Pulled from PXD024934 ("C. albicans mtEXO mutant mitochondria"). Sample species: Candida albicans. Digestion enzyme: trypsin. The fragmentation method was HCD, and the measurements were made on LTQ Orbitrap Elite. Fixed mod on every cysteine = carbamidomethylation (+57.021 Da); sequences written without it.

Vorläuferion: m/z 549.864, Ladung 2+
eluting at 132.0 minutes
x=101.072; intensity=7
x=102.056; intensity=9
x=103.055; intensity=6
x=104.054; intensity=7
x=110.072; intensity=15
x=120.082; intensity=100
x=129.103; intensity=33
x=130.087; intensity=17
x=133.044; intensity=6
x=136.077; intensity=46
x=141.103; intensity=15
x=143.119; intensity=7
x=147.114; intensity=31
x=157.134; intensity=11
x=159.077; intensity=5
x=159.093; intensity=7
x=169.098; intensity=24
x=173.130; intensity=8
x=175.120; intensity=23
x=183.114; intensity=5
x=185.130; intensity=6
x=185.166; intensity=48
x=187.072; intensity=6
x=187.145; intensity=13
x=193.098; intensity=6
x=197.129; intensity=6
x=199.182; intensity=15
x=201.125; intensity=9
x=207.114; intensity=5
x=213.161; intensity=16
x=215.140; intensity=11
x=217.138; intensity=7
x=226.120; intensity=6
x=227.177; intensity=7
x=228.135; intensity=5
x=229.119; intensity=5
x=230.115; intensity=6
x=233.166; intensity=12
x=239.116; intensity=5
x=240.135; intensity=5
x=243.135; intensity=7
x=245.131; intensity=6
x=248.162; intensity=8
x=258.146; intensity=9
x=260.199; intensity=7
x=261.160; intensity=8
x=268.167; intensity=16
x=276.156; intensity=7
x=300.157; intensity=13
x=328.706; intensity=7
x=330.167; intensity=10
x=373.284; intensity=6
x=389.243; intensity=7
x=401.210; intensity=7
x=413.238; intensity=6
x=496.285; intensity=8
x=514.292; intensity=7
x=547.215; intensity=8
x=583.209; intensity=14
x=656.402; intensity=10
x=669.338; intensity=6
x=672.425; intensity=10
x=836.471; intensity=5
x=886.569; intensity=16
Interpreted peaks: {"147.11": "y1", "260.20": "y2", "373.28": "y3", "886.57": "y8", "213.16": "b2", "129.10": "y1-H2O", "130.09": "y1-NH3", "185.17": "a2"}
Best candidate: LVTLDALLLK, probability 99%
Modified residues: none
Elemental formula: C52H95N11O14
Explained intensity: 22%
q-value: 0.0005
Protein match: ATP-dependent RNA helicase DBP7 (DBP7, Q59S50)
Location: 404-413
Protein's organism: Candida albicans
Stretches of unproven order: L1-V2, T3-L7